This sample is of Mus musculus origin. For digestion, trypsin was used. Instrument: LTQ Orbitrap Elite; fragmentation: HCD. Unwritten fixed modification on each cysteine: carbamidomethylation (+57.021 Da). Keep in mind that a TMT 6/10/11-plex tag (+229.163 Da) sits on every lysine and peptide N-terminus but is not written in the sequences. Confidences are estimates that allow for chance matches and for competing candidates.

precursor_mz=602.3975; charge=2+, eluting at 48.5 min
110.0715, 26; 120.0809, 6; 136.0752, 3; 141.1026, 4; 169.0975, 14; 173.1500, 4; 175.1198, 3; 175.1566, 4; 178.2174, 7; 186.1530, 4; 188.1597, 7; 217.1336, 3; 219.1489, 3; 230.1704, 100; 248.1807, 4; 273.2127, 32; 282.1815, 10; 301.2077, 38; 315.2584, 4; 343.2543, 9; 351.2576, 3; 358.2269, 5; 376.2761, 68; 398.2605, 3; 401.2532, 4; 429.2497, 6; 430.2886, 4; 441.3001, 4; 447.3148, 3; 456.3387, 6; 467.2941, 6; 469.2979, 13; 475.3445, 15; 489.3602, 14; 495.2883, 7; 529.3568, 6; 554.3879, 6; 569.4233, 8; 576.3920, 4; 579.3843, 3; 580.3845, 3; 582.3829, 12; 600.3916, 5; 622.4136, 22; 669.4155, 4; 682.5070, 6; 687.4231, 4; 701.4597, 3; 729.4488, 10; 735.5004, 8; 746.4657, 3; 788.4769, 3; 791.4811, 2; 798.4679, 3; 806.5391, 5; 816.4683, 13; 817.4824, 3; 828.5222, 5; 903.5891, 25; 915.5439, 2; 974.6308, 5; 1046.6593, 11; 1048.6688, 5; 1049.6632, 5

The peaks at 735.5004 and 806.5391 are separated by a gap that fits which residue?
Here the gap is 71.0387, a match for alanine (A) with its residue mass of 71.0371.

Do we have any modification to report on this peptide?
None to report.

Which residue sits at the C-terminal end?
Lysine (K)

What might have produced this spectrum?
APAIFVK
Reliability: secure, 99%

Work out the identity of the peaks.
120.0809 [imm F]; 141.1026 [internal PA-CO]; 169.0975 [internal PA]; 230.1704 [tag ion]; 273.2127 [a1+]; 282.1815 [internal PAI]; 301.2077 [b1+]; 376.2761 [y1+]; 398.2605 [b2+]; 429.2497 [internal PAIF]; 441.3001 [a3+]; 469.2979 [b3+]; 475.3445 [y2+]; 554.3879 [a4+]; 582.3829 [b4+]; 622.4136 [y3+]; 701.4597 [a5+]; 729.4488 [b5+]; 735.5004 [y4+]; 806.5391 [y5+]; 828.5222 [b6+]; 903.5891 [y6+]

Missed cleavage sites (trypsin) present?
There are none.

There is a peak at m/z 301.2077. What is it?
The peak at m/z 301.2077 comes from b1+, that is, the first residue (A), charge 1+.

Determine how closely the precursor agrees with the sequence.
The deviation from the calculated m/z of 602.3969 is +1.0 ppm.

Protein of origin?
Titin (Ttn, A2ASS6), residues 8754 to 8760.